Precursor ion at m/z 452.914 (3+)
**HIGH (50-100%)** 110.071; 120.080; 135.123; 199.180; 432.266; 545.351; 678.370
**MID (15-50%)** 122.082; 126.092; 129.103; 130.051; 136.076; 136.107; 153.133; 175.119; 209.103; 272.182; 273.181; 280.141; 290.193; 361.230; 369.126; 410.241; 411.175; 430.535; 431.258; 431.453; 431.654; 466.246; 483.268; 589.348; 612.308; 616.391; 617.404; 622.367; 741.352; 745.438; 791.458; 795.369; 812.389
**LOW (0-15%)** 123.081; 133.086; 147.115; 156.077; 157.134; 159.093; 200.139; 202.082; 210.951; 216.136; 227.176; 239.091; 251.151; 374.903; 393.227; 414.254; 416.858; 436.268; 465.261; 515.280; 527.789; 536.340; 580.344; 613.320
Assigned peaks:
imm H: 110.07
imm F: 120.08
y1-H2O: 135.12
y1-NH3: 136.11
y1: 153.13
int. SN: 202.08
int. AH: 209.10
y2-H2O: 272.18
y5 2+: 273.18
int. AAH: 280.14
y2: 290.19
y3: 361.23
int. LAAH: 393.23
y4-H2O: 414.25
y4: 432.27
b4-H2O: 465.26
b4-NH3: 466.25
b4: 483.27
y5: 545.35
b5: 612.31
y6: 616.39
b6: 741.35
y7: 745.44
b7-NH3: 795.37
b7: 812.39
Candidate sequences:
1) K(+6)SNFEEALAAHK(+6): almost certain
PTMs: a heavy SILAC label on K1 and a heavy SILAC label on K12; Formula: C47[13C]12H93N17O19; Matched intensity: 50%; Source protein: Protein disulfide-isomerase (P4hb, P09103); Position in protein: 33-44; Protein's organism: Mus musculus; Observed mass: 1355.720 Da; Residues the ladder does not order: K1-F4

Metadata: Species: Mus musculus. Recorded for this sample: material: liver; genotype: Acsf3 knockdown (sh-Acsf3); time: 21 hour; extract: anti-malonyl-lysine antibody enrichment; spike-in: heavy SILAC liver reference mix. Enzyme: trypsin. MS instrument: Orbitrap Exploris 480 | fragmentation: HCD.